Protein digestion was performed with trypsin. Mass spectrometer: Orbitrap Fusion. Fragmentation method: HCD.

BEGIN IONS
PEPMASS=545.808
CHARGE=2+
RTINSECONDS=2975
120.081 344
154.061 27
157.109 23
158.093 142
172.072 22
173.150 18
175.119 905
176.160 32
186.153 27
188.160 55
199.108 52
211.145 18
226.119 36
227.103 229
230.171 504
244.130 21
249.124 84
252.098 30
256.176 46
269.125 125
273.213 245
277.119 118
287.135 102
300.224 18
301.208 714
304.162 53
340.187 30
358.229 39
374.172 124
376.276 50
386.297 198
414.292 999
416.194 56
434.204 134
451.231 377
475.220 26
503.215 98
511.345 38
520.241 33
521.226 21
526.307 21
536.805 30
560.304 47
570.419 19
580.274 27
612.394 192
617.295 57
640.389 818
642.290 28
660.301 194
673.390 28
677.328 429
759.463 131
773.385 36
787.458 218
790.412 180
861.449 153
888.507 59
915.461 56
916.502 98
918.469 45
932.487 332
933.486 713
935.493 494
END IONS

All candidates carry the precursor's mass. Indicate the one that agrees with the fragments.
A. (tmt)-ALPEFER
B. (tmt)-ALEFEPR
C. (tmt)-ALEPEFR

(tmt)-ALPEFER, choice A. Per candidate, the matched b and y ions number 12 for A, 6 for B and 8 for C.

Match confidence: 99%
Labelled peaks: 120.081 imm. F, 157.109 y1-H2O, 158.093 y1-NH3, 175.119 y1, 199.108 PE-CO internal, 211.145 LP internal, 227.103 PE internal, 230.171 intact tag, 249.124 EF-CO internal, 273.213 a1, 277.119 EF internal, 287.135 y2-NH3, 301.208 b1, 304.162 y2, 340.187 LPE internal, 374.172 PEF internal, 386.297 a2, 414.292 b2, 434.204 y3-NH3, 451.231 y3, 503.215 PEFE internal, 511.345 b3, 536.805 p-H2O++, 580.274 y4, 612.394 a4, 640.389 b4, 660.301 y5-NH3, 677.328 y5, 759.463 a5, 773.385 y6-NH3, 787.458 b5, 790.412 y6, 888.507 a6, 916.502 b6